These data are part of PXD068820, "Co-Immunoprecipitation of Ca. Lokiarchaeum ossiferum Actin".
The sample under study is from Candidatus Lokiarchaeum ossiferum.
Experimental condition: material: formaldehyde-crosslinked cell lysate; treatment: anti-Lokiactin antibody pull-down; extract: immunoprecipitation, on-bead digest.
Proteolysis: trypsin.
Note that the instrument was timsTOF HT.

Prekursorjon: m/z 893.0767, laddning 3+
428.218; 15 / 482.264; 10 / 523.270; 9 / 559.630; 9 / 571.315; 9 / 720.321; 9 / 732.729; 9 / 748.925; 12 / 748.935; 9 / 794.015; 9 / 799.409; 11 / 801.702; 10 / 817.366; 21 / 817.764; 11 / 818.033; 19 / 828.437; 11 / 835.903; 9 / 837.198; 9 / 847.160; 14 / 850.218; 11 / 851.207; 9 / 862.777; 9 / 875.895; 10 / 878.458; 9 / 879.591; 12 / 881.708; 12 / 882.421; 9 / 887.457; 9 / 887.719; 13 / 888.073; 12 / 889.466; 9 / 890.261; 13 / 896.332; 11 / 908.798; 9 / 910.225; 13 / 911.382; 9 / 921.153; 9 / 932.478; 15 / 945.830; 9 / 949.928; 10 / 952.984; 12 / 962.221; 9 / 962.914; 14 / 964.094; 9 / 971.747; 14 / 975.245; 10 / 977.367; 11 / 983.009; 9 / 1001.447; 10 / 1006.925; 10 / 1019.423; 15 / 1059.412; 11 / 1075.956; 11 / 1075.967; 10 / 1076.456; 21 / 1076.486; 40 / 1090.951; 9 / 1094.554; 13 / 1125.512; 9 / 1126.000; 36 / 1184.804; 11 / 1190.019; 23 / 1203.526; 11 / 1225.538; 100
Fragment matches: 523.270 y4 | 1019.423 y16++ | 1075.967 y17++ +L | 1125.512 y18++ +V | 1190.019 y19++ +E | 1225.538 y20++ +A | 817.366 y20+++ | 428.218 b4 | 720.321 b13++ | 1203.526 b20++ | 1126.000 b19-H2O++
Likeliest peptide: NIAEVLDMSHEEAYEFFENHPR (fairly confident, 90%)
PTMs: none | Monoisotopic mass: 2676.1915 Da | Precursor error: +6.3 ppm | Matched intensity: 30% | From protein: UvrABC system protein A (NEF87_001183, A0ABY6HNL4) | Residues whose order the peaks leave open: N1-I2, D7-A13, Y14-E18, N19-H20, P21-R22